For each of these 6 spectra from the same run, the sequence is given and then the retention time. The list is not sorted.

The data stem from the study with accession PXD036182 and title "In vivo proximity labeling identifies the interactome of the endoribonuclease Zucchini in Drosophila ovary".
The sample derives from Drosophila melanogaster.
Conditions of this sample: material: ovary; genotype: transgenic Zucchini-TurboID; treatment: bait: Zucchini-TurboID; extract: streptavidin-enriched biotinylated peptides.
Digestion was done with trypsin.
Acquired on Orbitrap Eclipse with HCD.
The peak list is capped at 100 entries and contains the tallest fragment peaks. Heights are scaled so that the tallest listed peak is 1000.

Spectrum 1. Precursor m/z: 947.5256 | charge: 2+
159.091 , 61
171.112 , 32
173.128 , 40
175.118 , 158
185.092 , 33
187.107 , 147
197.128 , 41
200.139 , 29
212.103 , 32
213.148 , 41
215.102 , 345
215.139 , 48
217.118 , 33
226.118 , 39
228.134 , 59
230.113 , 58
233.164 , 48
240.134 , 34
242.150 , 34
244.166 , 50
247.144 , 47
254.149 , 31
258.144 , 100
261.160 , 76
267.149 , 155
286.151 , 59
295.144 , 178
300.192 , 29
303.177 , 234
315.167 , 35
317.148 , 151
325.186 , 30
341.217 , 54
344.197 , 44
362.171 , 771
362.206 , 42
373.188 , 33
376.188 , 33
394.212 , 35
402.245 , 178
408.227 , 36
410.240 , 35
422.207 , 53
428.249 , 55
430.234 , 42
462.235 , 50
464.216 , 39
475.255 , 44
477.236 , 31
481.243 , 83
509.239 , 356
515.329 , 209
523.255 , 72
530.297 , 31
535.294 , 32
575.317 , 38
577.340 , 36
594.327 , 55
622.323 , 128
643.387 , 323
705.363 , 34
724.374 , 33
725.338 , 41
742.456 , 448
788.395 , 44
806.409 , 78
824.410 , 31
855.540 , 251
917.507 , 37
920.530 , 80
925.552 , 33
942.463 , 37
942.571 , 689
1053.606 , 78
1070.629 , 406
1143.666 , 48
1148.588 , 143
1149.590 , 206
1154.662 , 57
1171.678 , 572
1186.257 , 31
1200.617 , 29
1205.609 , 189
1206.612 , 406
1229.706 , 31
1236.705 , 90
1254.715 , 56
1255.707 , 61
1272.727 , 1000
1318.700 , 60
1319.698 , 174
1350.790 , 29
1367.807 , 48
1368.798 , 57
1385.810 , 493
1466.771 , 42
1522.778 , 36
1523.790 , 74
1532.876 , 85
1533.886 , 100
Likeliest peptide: DVFFLTTQSIVQLVQR 99%
Assigned peaks: y(1)+ at 175.118, y(2)+ at 303.177, y(3)+ at 402.245, y(4)+ at 515.329, y(5)+ at 643.387, y(6)+ at 742.456, y(7)+ at 855.540, y(8)+ at 942.571, y(9)+ at 1070.629, y(10)+ at 1171.678, y(11)+ at 1272.727, y(12)+ at 1385.810, y(13)+ at 1532.876, b(2)+ at 215.102, b(3)+ at 362.171, b(4)+ at 509.239, b(5)+ at 622.323, b(7)+ at 824.410, y(2)-NH3+ at 286.151, y(8)-NH3+ at 925.552, y(9)-NH3+ at 1053.606, y(10)-H2O++ at 577.340, y(11)-H2O+ at 1254.715, y(11)-NH3+ at 1255.707, y(12)-H2O+ at 1367.807, b(6)-H2O+ at 705.363, b(7)-H2O+ at 806.409, a(2)+ at 187.107, a(4)+ at 481.243, a(5)+ at 594.327, int. LT-H2O at 197.128, int. VQ-CO at 200.139, int. TQ-H2O at 212.103, int. LT at 215.139, int. VQ at 228.134, int. TQ at 230.113, int. FL-CO at 233.164, int. QL at 242.150, int. VF at 247.144, int. FL at 261.160, int. FF-CO at 267.149, int. FF at 295.144, int. SIV at 300.192, int. IVQ at 341.217, int. FLT-H2O at 344.197, int. FLT at 362.206, int. VFF at 394.212, int. FFL at 408.227, int. QSIV at 428.249, y(12)-H2O+ 13C at 1368.798, y(13)+ 13C at 1533.886
Retention time: 79.3 min

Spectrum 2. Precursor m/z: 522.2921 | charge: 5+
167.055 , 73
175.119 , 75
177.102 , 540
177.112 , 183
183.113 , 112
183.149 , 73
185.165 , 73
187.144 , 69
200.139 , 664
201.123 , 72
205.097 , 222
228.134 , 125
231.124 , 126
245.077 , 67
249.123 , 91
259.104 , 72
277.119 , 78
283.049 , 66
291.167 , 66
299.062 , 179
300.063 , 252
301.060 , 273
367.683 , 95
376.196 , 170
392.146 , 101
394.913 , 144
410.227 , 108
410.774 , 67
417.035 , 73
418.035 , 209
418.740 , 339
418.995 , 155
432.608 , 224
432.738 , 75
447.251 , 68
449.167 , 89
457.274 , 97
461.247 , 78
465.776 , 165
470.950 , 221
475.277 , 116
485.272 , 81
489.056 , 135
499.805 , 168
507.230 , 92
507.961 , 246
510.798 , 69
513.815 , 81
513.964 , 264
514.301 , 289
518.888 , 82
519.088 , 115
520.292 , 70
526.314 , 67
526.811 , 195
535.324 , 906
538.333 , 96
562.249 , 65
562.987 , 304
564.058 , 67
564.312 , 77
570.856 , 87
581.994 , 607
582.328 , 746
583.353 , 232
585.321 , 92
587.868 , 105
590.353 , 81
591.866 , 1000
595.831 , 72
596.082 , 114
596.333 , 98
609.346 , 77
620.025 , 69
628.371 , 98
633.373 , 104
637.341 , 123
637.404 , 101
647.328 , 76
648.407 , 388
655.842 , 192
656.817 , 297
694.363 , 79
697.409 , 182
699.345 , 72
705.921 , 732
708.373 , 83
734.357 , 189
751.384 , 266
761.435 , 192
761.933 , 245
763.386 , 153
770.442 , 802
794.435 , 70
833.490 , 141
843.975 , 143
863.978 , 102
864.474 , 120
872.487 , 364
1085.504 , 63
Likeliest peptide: NIKHSGNIGFEDILAIARVMRPR 99%
Assigned peaks: y(1)+ at 175.119, y(8)++ at 499.805, y(9)++ at 535.324, y(10)++ at 591.866, y(10)+++ at 394.913, y(11)++ at 648.407, y(11)+++ at 432.608, y(12)++ at 705.921, y(12)+++ at 470.950, y(13)++ at 770.442, y(13)+++ at 513.964, y(14)++ at 843.975, y(14)+++ at 562.987, y(15)++ at 872.487, y(15)+++ at 581.994, b(2)+ at 228.134, b(6)+ at 637.341, b(7)+ at 751.384, b(7)++ at 376.196, b(8)+ at 864.474, b(8)++ at 432.738, b(9)++ at 461.247, b(12)++ at 656.817, y(9)-NH3++ at 526.811, y(10)-NH3++ at 583.353, y(12)-NH3++ at 697.409, y(13)-H2O++ at 761.435, y(13)-NH3++ at 761.933, y(15)-NH3++ at 863.978, b(4)-H2O+ at 475.277, b(7)-NH3+ at 734.357, b(7)-NH3++ at 367.683, a(2)+ at 200.139, a(6)+ at 609.346, parent-NH3^5 at 518.888, int. GF-CO at 177.102, int. GF at 205.097, int. ED at 245.077, int. FE-CO at 249.123, int. SGN at 259.104, int. FE at 277.119, int. FED at 392.146, int. GFED at 449.167, y(13)+++ 13C at 514.301, parent-NH3^5 13C at 519.088, y(15)+++ 13C at 582.328
Retention time: 59.3 min

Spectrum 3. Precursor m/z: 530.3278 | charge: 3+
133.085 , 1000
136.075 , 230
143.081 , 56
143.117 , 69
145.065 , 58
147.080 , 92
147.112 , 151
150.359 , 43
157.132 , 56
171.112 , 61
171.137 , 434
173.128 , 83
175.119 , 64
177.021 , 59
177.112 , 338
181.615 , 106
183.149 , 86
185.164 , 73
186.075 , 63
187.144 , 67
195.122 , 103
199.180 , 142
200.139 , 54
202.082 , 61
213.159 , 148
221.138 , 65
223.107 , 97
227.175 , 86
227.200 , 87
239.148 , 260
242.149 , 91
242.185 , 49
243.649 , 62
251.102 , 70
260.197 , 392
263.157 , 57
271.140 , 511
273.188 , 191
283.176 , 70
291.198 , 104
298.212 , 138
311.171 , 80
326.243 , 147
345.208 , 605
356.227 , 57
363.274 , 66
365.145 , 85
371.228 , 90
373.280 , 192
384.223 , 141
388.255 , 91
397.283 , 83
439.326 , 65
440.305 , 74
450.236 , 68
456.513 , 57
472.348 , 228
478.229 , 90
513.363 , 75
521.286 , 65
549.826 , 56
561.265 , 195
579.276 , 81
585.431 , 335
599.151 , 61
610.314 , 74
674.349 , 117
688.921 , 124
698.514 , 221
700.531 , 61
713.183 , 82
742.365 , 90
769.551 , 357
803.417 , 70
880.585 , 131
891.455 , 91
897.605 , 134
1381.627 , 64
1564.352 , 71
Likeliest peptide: YSNLTLQALLVLLK 99%
Assigned peaks: y(1)+ at 147.112, y(2)+ at 260.197, y(3)+ at 373.280, y(3)++ at 187.144, y(4)+ at 472.348, y(5)+ at 585.431, y(6)+ at 698.514, y(7)+ at 769.551, y(8)+ at 897.605, b(2)+ at 251.102, b(3)+ at 365.145, b(4)+ at 478.229, b(5)+ at 579.276, b(8)+ at 891.455, y(2)-H2O+ at 242.185, y(8)-NH3+ at 880.585, b(5)-H2O+ at 561.265, b(6)-H2O+ at 674.349, a(2)+ at 223.107, a(4)+ at 450.236, int. ALL at 298.212, int. LLV at 326.243, int. ALLV at 397.283, int. LLVL at 439.326, imm. Y at 136.075
Retention time: 93.7 min

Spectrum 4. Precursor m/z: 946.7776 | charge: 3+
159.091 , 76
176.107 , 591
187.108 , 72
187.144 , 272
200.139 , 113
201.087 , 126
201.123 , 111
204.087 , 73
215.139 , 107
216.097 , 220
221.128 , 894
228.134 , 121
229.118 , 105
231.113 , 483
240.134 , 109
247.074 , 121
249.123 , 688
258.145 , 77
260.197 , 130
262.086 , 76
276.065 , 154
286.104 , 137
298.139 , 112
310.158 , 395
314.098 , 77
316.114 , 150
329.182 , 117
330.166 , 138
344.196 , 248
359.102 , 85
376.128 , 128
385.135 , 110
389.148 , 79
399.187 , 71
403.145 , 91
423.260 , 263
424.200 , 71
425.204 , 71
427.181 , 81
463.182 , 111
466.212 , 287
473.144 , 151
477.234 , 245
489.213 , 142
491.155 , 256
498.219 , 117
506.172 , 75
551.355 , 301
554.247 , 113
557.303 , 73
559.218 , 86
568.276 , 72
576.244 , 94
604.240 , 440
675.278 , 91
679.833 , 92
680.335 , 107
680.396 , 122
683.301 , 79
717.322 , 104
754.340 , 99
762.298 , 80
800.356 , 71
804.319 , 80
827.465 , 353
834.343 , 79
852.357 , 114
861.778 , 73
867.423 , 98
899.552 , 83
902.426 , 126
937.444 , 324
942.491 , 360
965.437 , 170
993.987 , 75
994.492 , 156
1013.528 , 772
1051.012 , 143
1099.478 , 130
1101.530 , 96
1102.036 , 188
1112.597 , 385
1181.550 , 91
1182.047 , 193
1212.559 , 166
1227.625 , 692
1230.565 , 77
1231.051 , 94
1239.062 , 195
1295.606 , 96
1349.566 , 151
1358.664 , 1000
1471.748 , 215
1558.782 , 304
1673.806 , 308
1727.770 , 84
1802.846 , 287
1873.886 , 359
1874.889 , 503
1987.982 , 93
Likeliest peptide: FTIDC[Carbamidomethyl]TNIAEDSIMDVADFEKYIK 99%
Assigned peaks: y(2)+ at 260.197, y(3)+ at 423.260, y(4)+ at 551.355, y(5)+ at 680.396, y(6)+ at 827.465, y(7)+ at 942.491, y(8)+ at 1013.528, y(9)+ at 1112.597, y(10)+ at 1227.625, y(11)+ at 1358.664, y(11)++ at 679.833, y(12)+ at 1471.748, y(13)+ at 1558.782, y(14)+ at 1673.806, y(15)+ at 1802.846, y(16)+ at 1873.886, y(16)++ at 937.444, y(17)++ at 993.987, y(18)++ at 1051.012, y(19)++ at 1101.530, y(20)++ at 1181.550, y(21)++ at 1239.062, y(22)++ at 1295.606, b(2)+ at 249.123, b(4)+ at 477.234, b(7)+ at 852.357, b(8)+ at 965.437, b(2)-H2O+ at 231.113, b(3)-H2O+ at 344.196, b(7)-H2O+ at 834.343, b(12)-H2O+ at 1349.566, a(2)+ at 221.128, int. TI-CO at 187.144, int. NI-CO at 200.139, int. AE at 201.087, int. SI at 201.123, int. TI at 215.139, int. TN at 216.097, int. NI at 228.134, int. ID at 229.118, int. EK-H2O at 240.134, int. MD at 247.074, int. EK at 258.145, int. C[Carbamidomethyl]T at 262.086, int. DC[Carbamidomethyl] at 276.065, int. AED at 316.114, int. TNI at 329.182, int. TID at 330.166, int. C[Carbamidomethyl]TN at 376.128, int. IDC[Carbamidomethyl] at 389.148, int. AEDS at 403.145, int. ADFE at 463.182, int. C[Carbamidomethyl]TNI at 489.213, int. DC[Carbamidomethyl]TN at 491.155, int. FEKY at 568.276, y(11)++ 13C at 680.335, y(17)++ 13C at 994.492, y(19)++ 13C at 1102.036, y(20)++ 13C at 1182.047, y(16)+ 13C at 1874.889
Retention time: 74.9 min

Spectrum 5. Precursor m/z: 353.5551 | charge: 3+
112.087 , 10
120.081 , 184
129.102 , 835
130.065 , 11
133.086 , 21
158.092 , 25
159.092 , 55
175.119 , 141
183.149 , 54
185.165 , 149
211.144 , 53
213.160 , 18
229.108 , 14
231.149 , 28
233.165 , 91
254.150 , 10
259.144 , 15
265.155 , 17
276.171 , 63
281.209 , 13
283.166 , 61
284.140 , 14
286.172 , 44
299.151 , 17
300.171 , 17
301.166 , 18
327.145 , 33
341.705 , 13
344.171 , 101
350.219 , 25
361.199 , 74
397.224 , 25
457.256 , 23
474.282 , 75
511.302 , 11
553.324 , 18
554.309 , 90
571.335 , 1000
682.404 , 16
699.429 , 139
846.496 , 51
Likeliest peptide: VLFKPLWR 99%
Assigned peaks: y(1)+ at 175.119, y(2)+ at 361.199, y(3)+ at 474.282, y(4)+ at 571.335, y(4)++ at 286.172, y(5)+ at 699.429, y(5)++ at 350.219, y(6)+ at 846.496, b(2)+ at 213.160, y(1)-NH3+ at 158.092, y(2)-NH3+ at 344.171, y(3)-NH3+ at 457.256, y(4)-H2O+ at 553.324, y(4)-NH3+ at 554.309, y(5)-NH3+ at 682.404, y(5)-NH3++ at 341.705, a(2)+ at 185.165, int. PL-CO at 183.149, int. PL at 211.144, int. FK at 276.171, int. LW at 300.171, int. PLW at 397.224, imm. R-NH3 at 112.087, imm. F at 120.081, imm. W at 159.092
Retention time: 41.9 min

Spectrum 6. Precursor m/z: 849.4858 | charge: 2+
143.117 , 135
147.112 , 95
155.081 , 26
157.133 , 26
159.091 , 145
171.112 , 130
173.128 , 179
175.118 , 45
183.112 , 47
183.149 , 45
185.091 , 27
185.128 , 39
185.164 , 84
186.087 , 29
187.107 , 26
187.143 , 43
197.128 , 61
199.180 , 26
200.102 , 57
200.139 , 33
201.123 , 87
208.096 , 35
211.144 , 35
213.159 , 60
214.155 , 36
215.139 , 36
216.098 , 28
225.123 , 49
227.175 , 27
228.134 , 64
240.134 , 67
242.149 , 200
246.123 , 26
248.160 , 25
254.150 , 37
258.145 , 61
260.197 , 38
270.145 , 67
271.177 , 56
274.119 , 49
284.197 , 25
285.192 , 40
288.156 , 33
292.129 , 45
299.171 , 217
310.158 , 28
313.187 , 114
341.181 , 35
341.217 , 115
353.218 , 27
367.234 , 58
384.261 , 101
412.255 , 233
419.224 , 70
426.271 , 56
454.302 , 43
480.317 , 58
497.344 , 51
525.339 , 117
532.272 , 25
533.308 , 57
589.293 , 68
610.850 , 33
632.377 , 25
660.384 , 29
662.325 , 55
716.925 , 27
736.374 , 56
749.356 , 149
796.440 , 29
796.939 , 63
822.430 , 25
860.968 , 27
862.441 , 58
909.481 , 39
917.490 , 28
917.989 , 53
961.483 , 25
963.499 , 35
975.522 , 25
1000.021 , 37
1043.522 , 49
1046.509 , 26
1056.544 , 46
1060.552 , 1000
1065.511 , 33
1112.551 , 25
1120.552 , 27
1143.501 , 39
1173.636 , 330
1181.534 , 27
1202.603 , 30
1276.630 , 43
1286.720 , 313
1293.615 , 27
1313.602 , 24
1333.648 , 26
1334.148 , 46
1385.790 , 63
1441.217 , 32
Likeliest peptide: IAGAVILPNLGGIYNGR 99%
Assigned peaks: y(1)+ at 175.118, y(7)+ at 736.374, y(9)+ at 963.499, y(10)+ at 1060.552, y(11)+ at 1173.636, y(12)+ at 1286.720, y(13)+ at 1385.790, b(2)+ at 185.128, b(3)+ at 242.149, b(4)+ at 313.187, b(5)+ at 412.255, b(6)+ at 525.339, y(6)-NH3+ at 662.325, y(10)-NH3+ at 1043.522, a(2)+ at 157.133, a(3)+ at 214.155, a(4)+ at 285.192, a(5)+ at 384.261, a(6)+ at 497.344, int. AGA at 200.102, int. GAV at 228.134, int. AVI at 284.197, int. AGAV at 299.171, int. GAVI at 341.217
Retention time: 52.8 min